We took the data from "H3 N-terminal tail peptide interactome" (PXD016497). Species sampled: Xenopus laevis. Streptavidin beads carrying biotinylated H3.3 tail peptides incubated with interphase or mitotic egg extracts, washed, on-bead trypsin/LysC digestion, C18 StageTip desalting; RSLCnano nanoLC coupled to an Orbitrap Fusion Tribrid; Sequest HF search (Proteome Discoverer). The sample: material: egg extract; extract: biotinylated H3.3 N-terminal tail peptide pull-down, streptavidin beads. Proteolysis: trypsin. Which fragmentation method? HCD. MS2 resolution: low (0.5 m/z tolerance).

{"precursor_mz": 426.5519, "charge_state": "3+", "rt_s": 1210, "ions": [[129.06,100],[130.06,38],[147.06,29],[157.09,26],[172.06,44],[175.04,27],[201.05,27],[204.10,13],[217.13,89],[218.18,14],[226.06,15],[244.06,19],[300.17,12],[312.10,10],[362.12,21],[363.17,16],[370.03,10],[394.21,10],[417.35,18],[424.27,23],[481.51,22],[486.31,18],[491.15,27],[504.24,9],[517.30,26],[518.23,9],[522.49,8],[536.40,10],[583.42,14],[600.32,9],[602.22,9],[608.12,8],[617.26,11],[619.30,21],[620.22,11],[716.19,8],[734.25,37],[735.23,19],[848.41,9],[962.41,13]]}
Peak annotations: y1+ +K = 147.06 | y2+ +G = 204.10 | y4+ +GT = 362.12 | y5+ +E = 491.15 | y6+ +K = 619.30 | y7+ +D = 734.25 | y8++ +I = 424.27 | y9+ +D = 962.41 | y10++ +A = 517.30 | b7++ = 394.21 | y1-H2O+ = 129.06 | y6-NH3+ = 602.22 | a2+ = 217.13 | y6+ 13C = 620.22 | y7+ 13C = 735.23
Best hit: MIADIDKEGTGK
Confidence: 0.99
Lower-ranked matches: nothing close
PTMs: none | Calculated monoisotopic mass: 1276.6333 Da | Error: +0.4 ppm | Matched intensity: 52% | Cleavages seen: 9 of 11 | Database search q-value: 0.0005 | Observed mass: 1276.634 Da | Stretches of unproven order: M1-I2, G9-T10